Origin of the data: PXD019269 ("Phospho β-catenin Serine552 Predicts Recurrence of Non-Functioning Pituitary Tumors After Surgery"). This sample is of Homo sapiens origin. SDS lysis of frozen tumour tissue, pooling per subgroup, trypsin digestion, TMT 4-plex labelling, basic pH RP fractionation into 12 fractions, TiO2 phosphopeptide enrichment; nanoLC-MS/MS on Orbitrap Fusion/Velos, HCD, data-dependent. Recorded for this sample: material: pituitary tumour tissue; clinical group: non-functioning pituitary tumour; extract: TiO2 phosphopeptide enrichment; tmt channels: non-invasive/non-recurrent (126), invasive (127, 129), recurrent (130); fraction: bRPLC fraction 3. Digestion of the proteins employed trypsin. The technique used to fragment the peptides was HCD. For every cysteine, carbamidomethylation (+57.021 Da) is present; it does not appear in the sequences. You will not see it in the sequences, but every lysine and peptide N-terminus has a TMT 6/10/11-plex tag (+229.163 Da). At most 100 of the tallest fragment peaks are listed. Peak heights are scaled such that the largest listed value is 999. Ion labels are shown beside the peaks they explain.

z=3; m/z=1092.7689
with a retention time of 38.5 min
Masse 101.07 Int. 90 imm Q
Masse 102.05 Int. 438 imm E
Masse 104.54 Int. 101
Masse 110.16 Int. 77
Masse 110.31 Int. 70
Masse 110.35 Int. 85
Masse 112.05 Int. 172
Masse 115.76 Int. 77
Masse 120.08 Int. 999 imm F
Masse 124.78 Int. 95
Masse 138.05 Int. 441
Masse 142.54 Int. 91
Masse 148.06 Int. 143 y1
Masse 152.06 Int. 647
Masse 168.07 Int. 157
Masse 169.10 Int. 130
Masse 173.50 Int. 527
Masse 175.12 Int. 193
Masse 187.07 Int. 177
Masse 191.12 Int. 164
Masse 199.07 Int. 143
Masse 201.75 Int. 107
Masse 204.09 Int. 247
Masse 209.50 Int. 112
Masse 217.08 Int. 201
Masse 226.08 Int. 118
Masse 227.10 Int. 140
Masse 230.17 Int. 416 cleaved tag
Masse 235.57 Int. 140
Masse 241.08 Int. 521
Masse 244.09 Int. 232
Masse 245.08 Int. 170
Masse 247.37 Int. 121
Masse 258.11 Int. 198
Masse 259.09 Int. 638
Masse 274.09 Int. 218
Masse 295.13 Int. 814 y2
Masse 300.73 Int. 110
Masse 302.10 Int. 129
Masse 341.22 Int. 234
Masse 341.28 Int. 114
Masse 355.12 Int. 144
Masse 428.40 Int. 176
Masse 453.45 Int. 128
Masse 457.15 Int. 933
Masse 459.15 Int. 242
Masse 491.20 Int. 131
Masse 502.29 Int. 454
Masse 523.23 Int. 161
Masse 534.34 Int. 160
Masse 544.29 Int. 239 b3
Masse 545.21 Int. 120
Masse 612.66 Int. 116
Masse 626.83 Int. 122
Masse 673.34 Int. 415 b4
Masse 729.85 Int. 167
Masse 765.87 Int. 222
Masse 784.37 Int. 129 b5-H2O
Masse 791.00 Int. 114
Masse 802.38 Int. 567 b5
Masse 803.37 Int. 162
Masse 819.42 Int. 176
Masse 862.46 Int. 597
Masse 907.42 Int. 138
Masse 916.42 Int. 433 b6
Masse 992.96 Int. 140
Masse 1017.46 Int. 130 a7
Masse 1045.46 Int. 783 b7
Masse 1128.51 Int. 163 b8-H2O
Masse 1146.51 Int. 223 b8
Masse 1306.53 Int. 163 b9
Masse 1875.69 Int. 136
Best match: EGQEENETCSGGNENQELQDGCSEAFE
Probability: 0.90
Chemical formula: C125[13C]4H195N36[15N]O59S2
Bond coverage: 9 of 26
From protein: Elongation factor-like GTPase 1 (EFL1, Q7Z2Z2)
Location: 913-939
Protein's organism: Homo sapiens
Specificity: one end was not made by the enzyme
Order not shown by the fragments: E1-Q3, S10-A25